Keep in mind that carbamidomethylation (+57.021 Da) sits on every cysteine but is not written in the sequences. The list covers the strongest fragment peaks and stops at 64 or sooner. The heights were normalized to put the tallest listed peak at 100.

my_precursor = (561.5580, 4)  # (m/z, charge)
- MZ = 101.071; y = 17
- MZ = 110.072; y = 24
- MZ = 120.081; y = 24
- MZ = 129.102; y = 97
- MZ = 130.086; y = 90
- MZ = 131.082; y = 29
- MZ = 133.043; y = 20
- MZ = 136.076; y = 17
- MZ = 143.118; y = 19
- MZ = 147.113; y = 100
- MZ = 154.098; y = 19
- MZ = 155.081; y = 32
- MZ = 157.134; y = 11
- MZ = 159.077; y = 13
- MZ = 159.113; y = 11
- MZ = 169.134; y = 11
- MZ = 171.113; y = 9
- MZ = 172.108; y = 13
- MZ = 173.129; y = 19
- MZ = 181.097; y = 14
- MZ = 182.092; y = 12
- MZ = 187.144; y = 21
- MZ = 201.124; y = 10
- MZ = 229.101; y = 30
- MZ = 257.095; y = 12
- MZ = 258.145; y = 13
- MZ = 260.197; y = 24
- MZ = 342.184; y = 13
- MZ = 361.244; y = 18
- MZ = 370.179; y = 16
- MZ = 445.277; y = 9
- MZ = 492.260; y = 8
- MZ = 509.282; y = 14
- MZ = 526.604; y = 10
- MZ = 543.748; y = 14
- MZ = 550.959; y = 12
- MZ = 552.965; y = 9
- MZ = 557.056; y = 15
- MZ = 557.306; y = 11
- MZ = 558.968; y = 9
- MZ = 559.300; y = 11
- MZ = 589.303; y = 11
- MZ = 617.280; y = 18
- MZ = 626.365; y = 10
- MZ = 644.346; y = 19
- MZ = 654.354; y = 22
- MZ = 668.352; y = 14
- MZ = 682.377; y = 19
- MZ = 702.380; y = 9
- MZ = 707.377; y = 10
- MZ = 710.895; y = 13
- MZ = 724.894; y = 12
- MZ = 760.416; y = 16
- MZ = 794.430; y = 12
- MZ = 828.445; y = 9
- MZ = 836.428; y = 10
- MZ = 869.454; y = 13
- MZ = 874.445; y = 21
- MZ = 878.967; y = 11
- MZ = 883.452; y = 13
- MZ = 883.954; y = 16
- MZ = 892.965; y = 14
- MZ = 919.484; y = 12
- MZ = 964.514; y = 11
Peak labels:
101.071,a1
129.102,y1-H2O
130.086,y1-NH3
133.043,imm(C(cam))
147.113,y1
172.108,a2
182.092,b2-H2O
260.197,y2
361.244,y3
509.282,b5-NH3
557.056,precursor-H2O(4+)
557.306,precursor-NH3(4+)
644.346,y18(3+)
668.352,b13-NH3(2+)
707.377,y6
724.894,b14-NH3(2+)
883.452,b17-H2O(2+)
883.954,b17-H2O(2+) M+1
Match: QALGRACGVSRPVIACSVTIK (confidence 90%)
Formula: C94H167N31O28S2 | Precursor mass error: -0.4 ppm | Share of listed intensity explained: 43% | Bonds covered: 5 of 20 | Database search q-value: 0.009 | Species: Mus musculus | Precursor neutral mass: 2242.203 Da | Stretches of unproven order: Q1-L3, G4-A15, C16-V18

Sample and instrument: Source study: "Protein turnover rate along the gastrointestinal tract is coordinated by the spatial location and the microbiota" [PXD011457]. The sample analysed here came from Mus musculus. Conditions of this sample: fraction: SAX fraction pH 11. The enzyme used for digestion was trypsin. Precursor fragmentation: HCD.